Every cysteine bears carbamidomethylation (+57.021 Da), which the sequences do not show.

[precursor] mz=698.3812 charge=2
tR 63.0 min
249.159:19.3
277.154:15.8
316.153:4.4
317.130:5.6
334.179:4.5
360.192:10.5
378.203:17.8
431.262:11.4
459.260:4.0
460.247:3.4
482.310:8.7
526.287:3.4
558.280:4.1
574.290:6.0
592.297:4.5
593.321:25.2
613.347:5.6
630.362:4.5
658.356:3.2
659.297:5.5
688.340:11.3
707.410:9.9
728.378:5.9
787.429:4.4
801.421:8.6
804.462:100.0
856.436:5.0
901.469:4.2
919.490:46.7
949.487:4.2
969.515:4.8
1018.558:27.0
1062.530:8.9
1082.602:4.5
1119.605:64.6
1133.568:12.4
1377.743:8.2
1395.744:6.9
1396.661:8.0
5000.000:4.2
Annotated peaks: 431.262 -> y4, 707.410 -> y6 +LY, 804.462 -> y7 +P, 919.490 -> y8 +D, 460.247 -> y8^2, 1018.558 -> y9 +V, 1119.605 -> y10 +T, 277.154 -> b2 +YI, 378.203 -> b3 +T, 592.297 -> b5 +VD, 787.429 -> y7-NH3, 360.192 -> b3-H2O, 459.260 -> b4-H2O, 574.290 -> b5-H2O, 249.159 -> a2, 316.153 -> internal TVD, 334.179 -> internal LYG, 658.356 -> internal PLYGNL
Assignment: YITVDPLYGNLK
Match confidence: 99%
Precursor mass error: +2.3 ppm
Precursor neutral mass: 1394.748 Da
Stretches of unproven order: Y1-I2, L7-Y8, G9-K12

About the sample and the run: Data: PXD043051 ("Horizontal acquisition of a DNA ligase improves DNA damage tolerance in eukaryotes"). Origin (species): Adineta vaga. Recorded for this sample: material: whole animal soluble protein extract. The peptides result from digestion with trypsin. Instrument | timsTOF Pro.